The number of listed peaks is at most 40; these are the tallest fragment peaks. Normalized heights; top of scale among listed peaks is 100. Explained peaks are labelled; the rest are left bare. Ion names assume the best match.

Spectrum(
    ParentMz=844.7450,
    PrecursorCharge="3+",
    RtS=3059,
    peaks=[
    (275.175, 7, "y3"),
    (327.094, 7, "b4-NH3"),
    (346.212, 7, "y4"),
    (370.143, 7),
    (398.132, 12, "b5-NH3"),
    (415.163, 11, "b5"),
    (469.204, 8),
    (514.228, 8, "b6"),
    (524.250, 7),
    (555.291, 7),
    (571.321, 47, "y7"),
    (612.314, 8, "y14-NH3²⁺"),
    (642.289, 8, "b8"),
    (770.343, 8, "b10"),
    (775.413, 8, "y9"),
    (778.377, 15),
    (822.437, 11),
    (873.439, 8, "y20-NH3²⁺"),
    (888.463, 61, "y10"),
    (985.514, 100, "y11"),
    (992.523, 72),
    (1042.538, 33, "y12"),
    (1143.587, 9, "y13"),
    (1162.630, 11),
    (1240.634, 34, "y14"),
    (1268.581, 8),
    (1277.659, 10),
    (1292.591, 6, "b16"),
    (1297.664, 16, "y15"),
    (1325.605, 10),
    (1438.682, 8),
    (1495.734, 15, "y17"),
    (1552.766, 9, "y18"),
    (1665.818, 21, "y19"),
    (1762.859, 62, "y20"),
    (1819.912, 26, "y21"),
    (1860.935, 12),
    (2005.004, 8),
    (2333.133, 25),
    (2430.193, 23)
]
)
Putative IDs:
* GNDGAVGAAGPP[+15.9949]GPTGPTGPP[+15.9949]GFPGAAGAK - 0.80
Measured neutral mass: 2531.213 Da

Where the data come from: Sample origin: Rattus norvegicus. Protease for the digest: trypsin. Acquisition was done on impact II.